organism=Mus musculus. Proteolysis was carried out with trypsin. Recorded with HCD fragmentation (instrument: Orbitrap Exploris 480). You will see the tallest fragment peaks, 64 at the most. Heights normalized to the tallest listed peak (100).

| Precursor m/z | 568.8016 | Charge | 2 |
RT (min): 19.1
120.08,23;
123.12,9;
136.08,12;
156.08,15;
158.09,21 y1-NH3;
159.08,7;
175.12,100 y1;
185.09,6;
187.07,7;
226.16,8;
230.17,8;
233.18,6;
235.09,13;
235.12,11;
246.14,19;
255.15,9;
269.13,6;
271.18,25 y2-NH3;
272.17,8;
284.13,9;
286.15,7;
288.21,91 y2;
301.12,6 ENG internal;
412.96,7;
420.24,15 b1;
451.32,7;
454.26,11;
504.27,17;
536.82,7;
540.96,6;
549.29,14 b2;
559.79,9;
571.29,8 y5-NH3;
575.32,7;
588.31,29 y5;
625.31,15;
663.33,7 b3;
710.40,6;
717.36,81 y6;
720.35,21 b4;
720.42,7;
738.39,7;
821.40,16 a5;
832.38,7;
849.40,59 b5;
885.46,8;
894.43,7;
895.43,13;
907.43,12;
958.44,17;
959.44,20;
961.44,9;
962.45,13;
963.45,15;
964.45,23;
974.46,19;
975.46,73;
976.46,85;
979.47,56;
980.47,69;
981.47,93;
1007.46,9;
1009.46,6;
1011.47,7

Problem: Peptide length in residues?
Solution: The peptide has 7 residues.

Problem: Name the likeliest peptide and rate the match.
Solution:
* [TMTpro]-DENGELR	very strong